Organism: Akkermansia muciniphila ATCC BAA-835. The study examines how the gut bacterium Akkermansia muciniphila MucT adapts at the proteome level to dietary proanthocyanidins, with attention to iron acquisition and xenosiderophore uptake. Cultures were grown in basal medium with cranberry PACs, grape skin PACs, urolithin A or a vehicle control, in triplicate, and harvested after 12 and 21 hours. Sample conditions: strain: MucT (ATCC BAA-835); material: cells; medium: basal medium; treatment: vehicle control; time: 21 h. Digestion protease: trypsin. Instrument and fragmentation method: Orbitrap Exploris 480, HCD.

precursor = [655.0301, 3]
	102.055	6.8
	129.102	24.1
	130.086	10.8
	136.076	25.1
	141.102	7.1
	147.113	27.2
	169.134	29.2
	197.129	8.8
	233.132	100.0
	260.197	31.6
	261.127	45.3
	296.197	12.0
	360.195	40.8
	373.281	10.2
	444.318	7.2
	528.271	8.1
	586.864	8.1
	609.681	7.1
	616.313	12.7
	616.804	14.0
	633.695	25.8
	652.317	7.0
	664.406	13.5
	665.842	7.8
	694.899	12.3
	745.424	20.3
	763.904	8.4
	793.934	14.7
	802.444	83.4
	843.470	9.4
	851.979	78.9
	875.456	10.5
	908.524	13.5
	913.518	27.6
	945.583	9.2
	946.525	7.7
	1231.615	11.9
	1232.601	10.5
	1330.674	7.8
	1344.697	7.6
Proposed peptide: M(ox)LVNTTDRAPALGYAILK
Est. probability: 0.99
Close rivals: -
Elemental formula: C87H147N23O26S
Monoisotopic mass: 1962.0608 Da
Share of listed intensity explained: 77%
Backbone bonds with an ion: 12 of 17
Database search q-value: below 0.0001
Source protein: Uncharacterized protein (Amuc_1656, B2UM31)
Protein positions: 150-167
Order not fixed by the main ion series: T6-D7, R8-A9, P10-L12, G13-Y14
Peak identities: 129.102 y1-H2O | 130.086 y1-NH3 | 136.076 immonium Y | 147.113 y1 | 197.129 b2-CH4SO | 233.132 a2 | 260.197 y2 | 261.127 b2 | 296.197 b3-CH4SO | 360.195 b3 | 373.281 y3 | 444.318 y4 | 586.864 y11^2 | 633.695 precursor-CH4SO^3 | 664.406 y6 | 694.899 y13^2 | 745.424 y14^2 | 793.934 y15-NH3^2 | 802.444 y15^2 | 843.470 y16-NH3^2 | 851.979 y16^2 | 908.524 y17^2 | 945.583 y9